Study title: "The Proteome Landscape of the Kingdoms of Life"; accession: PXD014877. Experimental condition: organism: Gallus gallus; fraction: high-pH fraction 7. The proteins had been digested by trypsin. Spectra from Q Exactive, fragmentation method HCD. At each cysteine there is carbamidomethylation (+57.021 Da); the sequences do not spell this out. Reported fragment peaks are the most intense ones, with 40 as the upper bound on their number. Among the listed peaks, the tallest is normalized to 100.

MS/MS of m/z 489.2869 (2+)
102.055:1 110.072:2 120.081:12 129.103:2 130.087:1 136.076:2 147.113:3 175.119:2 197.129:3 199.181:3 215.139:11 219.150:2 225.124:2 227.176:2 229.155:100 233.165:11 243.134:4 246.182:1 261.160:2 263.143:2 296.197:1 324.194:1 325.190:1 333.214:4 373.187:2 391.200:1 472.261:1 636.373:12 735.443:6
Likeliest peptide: ELVFGVSVK (99%)
PTMs: none; Elemental formula: C46H76N10O13; Cleavages seen: 5 of 8; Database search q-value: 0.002; Source protein: Bleomycin hydrolase (BLMH, P87362); Order not fixed by the main ion series: E1-L2, F4-V6
Fragment annotation: 102.055 = a1 | 120.081 = imm. F | 129.103 = y1-H2O | 130.087 = y1-NH3 | 147.113 = y1 | 215.139 = a2 | 225.124 = b2-H2O | 229.155 = y2-NH3 | 243.134 = b2 | 246.182 = y2 | 324.194 = b3-H2O | 333.214 = y3 | 391.200 = internal FGVS | 636.373 = y6 | 735.443 = y7